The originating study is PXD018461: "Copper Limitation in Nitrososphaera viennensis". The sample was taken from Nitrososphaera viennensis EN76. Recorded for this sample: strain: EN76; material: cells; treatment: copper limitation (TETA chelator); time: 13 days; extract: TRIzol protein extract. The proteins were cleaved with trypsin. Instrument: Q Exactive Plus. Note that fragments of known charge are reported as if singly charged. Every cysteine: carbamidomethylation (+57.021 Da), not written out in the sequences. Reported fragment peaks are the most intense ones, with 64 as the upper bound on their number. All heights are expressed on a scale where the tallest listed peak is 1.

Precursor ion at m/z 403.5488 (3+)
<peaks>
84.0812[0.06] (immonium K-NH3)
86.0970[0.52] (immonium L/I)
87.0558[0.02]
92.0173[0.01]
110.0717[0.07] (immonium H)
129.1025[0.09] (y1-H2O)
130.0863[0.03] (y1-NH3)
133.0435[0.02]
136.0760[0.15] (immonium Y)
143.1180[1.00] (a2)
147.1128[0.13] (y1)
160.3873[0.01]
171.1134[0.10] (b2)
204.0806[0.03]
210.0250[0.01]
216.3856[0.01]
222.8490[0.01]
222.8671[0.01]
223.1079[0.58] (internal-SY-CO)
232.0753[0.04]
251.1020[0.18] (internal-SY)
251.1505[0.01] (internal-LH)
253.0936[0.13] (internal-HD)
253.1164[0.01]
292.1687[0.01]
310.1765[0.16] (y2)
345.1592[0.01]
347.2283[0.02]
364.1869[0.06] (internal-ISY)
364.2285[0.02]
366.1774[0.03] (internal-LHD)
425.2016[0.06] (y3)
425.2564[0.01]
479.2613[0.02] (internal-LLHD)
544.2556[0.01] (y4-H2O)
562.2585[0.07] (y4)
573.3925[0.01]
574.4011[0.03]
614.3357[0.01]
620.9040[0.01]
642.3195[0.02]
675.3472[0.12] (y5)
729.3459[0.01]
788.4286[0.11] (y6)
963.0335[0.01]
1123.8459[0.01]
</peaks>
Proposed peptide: GISYLLHDYK
Match confidence: 0.99
Other possibilities: none found
Modified residues: none | Calculated monoisotopic mass: 1207.6237 Da | Precursor mass error: +0.7 ppm | Explained intensity: 91% | Source protein: Large ribosomal subunit protein eL21 (rpl21e, A0A060HKS5) | Residues: 23-32 | Measured neutral mass: 1207.625 Da